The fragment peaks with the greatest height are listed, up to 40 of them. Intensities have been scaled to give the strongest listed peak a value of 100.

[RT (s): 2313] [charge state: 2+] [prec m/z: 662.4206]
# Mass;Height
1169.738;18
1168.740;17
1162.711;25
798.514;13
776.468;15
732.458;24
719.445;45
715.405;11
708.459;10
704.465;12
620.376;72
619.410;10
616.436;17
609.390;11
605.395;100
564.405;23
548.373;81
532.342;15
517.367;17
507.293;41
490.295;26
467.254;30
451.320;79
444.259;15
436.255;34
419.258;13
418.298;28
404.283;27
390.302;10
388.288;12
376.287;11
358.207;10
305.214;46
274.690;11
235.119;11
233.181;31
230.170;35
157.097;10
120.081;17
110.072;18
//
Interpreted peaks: 605.395 -> y3, 451.320 -> y1, 620.376 -> b3, 305.214 -> tag ion, 719.445 -> b4, 507.293 -> b2, 436.255 -> b1, 704.465 -> y4
Top hit: (+304.21)-MALVPGK(+304.21) (confidence 60%) or (+304.21)-MALVGPK(+304.21) (confidence 30%)

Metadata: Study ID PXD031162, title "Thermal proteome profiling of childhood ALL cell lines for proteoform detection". Species of origin: Homo sapiens. Proteins were digested with trypsin. MS2 spectra: HCD, acquired on Q Exactive HF.